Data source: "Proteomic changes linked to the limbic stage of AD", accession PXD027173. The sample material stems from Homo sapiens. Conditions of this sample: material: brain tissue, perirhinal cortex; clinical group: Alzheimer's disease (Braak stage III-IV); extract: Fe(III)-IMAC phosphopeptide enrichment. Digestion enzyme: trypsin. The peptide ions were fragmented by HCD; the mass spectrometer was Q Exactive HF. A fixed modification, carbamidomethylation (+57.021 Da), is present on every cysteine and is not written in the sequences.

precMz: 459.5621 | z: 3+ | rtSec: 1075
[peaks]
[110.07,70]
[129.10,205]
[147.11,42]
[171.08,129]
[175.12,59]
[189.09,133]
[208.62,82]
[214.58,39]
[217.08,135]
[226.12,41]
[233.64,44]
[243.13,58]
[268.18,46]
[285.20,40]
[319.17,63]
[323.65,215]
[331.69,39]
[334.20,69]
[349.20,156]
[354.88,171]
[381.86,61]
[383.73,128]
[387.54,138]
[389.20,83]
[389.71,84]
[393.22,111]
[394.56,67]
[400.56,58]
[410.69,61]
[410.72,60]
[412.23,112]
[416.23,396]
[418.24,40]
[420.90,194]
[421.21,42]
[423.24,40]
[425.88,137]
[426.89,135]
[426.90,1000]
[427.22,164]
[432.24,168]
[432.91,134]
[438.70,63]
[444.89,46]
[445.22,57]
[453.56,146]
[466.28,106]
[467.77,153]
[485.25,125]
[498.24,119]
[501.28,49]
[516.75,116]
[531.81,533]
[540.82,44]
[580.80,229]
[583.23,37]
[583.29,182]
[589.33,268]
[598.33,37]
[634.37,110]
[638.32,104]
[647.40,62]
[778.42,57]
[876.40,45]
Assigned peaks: {"y1": 175.12, "a2": 189.09, "y4^2": 208.62, "b2": 217.08, "y5-98^2": 243.13, "int KR": 285.20, "y3": 319.17, "y10^3": 387.54, "y8-98^2": 389.71, "y4": 416.23, "y11^3": 425.88, "p-98^3": 426.90, "b8-98^2": 432.24, "y8^2": 438.70, "p-18^3": 453.56, "y9-98^2": 467.77, "y5-98": 485.25, "b4": 501.28, "y9^2": 516.75, "y10-98^2": 531.81, "y10^2": 580.80, "y5": 583.23, "y11-98^2": 589.33, "b5": 598.33, "y11^2": 638.32, "y8-98": 778.42, "y8": 876.40}
Likeliest peptide: TDKRPPVS(ph)PSGR (confidence 99%)
PTMs: phosphorylation on S8
Molecular formula: C54H94N19O21P
Theoretical neutral mass: 1375.6609 Da
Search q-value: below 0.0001
From protein: Ankyrin-2 (ANK2, Q01484)
Position in protein: 1910-1921
Species: Homo sapiens
Residues the ladder does not order: P6-V7, S10-G11